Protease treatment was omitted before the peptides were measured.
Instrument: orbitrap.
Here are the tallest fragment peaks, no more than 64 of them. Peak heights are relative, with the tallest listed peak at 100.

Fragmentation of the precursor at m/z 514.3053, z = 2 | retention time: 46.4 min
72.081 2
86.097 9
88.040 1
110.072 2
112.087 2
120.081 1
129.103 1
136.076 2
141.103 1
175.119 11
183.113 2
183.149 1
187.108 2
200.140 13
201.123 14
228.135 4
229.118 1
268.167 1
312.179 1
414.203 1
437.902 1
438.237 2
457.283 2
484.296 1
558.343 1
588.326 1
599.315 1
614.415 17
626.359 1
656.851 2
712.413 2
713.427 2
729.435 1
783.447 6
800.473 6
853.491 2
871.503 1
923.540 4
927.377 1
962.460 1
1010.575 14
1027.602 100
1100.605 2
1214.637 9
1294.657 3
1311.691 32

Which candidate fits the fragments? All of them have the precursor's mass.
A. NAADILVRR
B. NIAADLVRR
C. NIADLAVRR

C

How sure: confident, 99%
Assignments: 175.119 = y1, 614.415 = y5, 729.435 = y6, 800.473 = y7, 457.283 = y8++, 228.135 = b2, 414.203 = b4, 853.491 = b8, 484.296 = y4-NH3, 712.413 = y6-NH3, 783.447 = y7-NH3, 200.140 = a2, 1027.602 = parent, 72.081 = imm V, 86.097 = imm L/I, 88.040 = imm D, 112.087 = imm R-NH3
Further peaks fit a co-eluting peptide: DLPNNRELYIHR, charge 3, m/z 513.94; its peaks: 229.118 = b2, 312.179 = y2, 588.326 = y4, 1100.605 = y8, 1214.637 = y9, 1311.691 = y10